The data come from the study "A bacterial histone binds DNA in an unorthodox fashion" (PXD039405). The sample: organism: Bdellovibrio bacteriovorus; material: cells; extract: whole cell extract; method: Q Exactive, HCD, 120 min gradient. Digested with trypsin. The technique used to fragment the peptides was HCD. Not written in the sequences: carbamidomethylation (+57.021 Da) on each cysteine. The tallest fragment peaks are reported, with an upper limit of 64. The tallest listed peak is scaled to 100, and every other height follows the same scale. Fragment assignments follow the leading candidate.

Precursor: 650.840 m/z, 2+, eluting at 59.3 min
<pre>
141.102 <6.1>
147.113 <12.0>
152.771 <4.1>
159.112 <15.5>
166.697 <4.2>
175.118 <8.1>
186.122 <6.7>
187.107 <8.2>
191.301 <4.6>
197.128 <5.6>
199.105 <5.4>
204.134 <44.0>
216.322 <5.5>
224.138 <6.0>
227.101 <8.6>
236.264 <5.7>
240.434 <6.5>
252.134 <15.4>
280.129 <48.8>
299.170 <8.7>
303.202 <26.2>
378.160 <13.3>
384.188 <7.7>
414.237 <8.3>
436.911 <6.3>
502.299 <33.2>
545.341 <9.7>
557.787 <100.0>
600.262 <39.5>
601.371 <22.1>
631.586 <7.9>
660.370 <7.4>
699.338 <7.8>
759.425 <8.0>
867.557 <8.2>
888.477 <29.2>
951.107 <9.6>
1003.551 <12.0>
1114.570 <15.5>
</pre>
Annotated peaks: {"y1": 175.12, "y4": 545.34, "y5": 660.37, "y6": 759.43, "y7": 888.48, "y9": 1114.57, "y9^2+": 557.79, "b2": 187.11, "a2": 159.11}
Putative peptide: SVPEEVDKIER
Probability: 0.99
Close rivals: none found
PTMs: none; Elemental formula: C55H93N15O21; Backbone bonds with an ion: 6 of 10; From protein: Chaperone protein ClpB (clpB, Q6MIV0); Species: Bdellovibrio bacteriovorus; Residues whose order the peaks leave open: S1-V2, P3-E4, K8-E10